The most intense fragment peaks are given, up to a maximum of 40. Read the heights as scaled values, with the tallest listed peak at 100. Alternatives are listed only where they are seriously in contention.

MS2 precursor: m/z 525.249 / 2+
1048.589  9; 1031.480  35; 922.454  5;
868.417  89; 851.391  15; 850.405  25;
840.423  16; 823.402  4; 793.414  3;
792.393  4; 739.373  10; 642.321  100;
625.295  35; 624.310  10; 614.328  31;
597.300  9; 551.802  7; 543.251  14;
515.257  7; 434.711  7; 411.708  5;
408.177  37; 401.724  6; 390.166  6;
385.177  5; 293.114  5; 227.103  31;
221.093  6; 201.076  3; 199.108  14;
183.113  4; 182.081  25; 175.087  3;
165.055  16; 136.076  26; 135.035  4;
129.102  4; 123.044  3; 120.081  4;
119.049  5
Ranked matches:
#1 QEREVPEY 99%
Modified residues: none
Calculated mass: 1048.4825 Da
Explained intensity: 78%
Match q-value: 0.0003
Precursor neutral mass: 1048.483 Da
Order not shown by the fragments: Q1-E2, R3-E4
Interpreted peaks: 136.076 [imm(Y)] | 182.081 [y1] | 199.108 [int. PE-CO] | 227.103 [int. PE] | 293.114 [y2-H2O] | 390.166 [y3-H2O] | 408.177 [y3] | 434.711 [b7^2+] | 515.257 [a4] | 543.251 [b4] | 614.328 [a5] | 624.310 [b5-H2O] | 625.295 [b5-NH3] | 642.321 [b5] | 739.373 [b6] | 792.393 [y6] | 840.423 [a7] | 850.405 [b7-H2O] | 851.391 [b7-NH3] | 868.417 [b7]

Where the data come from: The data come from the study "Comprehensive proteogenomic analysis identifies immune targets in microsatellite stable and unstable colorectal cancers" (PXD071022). The sample was sourced from Homo sapiens. No digest: the peptides were measured without adding a protease. Data acquired on Orbitrap Ascend.